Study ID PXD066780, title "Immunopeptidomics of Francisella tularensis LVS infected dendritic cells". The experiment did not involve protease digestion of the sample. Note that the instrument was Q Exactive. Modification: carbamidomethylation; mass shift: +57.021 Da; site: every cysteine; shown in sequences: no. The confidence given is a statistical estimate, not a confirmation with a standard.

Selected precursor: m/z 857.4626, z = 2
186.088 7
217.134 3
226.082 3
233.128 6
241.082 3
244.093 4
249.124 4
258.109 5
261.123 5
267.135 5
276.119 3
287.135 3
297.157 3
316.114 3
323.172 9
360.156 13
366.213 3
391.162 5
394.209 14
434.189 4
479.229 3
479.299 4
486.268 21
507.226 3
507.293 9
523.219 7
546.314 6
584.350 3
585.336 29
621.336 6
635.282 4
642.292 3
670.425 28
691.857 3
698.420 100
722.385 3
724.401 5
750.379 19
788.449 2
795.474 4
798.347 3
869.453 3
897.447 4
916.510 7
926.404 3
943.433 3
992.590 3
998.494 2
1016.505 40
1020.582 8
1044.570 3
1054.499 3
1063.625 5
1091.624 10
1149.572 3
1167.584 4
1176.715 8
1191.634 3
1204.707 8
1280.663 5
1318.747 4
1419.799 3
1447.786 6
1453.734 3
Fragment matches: y2 +FT (267.135); y9 (1016.505); b4 (486.268); b5 +V (585.336); b6 +I (698.420); b7 +P (795.474); b9 +PQ (1020.582); b10 +A (1091.624); b10++ (546.314); b11 +I (1204.707); b12 +N (1318.747); b13 +E (1447.786); b13++ (724.401); y2-H2O (249.124); y9-H2O (998.494); a6 (670.425); a9 (992.590); a10 (1063.625); a11 (1176.715); a13 (1419.799); int NE-H2O (226.082); int NE (244.093); int PQA (297.157); int PPQ (323.172); int NEF (391.162); int PPQA (394.209); int PPQAI (507.293); int PPQAIN (621.336)
Peptide: RITDVIPPQAINEFT (0.99)
Modifications: none | Chemical formula: C77H124N20O24 | Monoisotopic mass: 1712.9097 Da | Matched intensity: 69% | Protein's organism: Bos taurus | Observed mass: 1712.911 Da | Residues the ladder does not order: R1-D4, P8-Q9, F14-T15